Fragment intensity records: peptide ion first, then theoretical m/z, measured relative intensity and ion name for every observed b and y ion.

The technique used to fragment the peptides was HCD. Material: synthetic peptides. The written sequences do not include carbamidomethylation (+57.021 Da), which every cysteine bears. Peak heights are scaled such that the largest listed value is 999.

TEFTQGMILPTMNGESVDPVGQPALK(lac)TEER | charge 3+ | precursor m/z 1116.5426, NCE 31
175.119  197 "y1"
231.098  211 "b2"
304.162  120 "y2"
378.166  53 "b3"
433.204  95 "y3"
479.214  51 "b4"
508.275  244 "y8²⁺"
534.252  291 "y4"
607.272  29 "b5"
664.294  90 "b6"
698.875  280 "y12²⁺"
734.368  188 "y5"
756.389  144 "y13²⁺"
795.334  145 "b7"
847.452  140 "y6"
849.439  16 "y15²⁺"
908.418  170 "b8"
918.489  172 "y7"
942.471  17 "y17²⁺"
1015.542  999 "y8"
1021.502  233 "b9"
1143.600  27 "y9"
1164.063  13 "y21²⁺"
1200.622  508 "y10"
1220.605  147 "y22²⁺"
1299.690  87 "y11"
1396.743  452 "y12"
1511.770  126 "y13"
1650.750  24 "b15"
1697.870  12 "y15"
1826.913  9 "y16"

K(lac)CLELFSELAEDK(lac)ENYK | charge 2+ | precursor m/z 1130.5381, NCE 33
147.113  243 "y1"
310.176  288 "y2"
424.219  645 "y3"
553.262  443 "y4"
753.378  820 "y5"
868.405  569 "y6"
997.447  518 "y7"
1068.484  869 "y8"
1181.568  634 "y9"
1310.611  210 "y10"
1397.643  999 "y11"
1544.712  891 "y12"
1657.796  365 "y13"
1786.838  161 "y14"

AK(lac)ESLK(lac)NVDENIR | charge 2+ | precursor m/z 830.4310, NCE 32
175.119  558 "y1"
272.160  999 "b2"
288.203  490 "y2"
373.196  151 "y6²⁺"
401.203  382 "b3"
488.235  119 "b4"
530.275  56 "y8²⁺"
531.289  282 "y4"
601.319  72 "b5"
630.333  10 "y10²⁺"
646.315  313 "y5"
686.833  4 "b11²⁺"
745.384  235 "y6"
794.912  17 "y12²⁺"
801.435  12 "b6"
859.427  615 "y7"
915.478  8 "b7"
1014.547  15 "b8"
1059.543  504 "y8"
1129.573  3 "b9"
1172.627  175 "y9"
1259.659  320 "y10"
1372.659  11 "b11"
1388.702  365 "y11"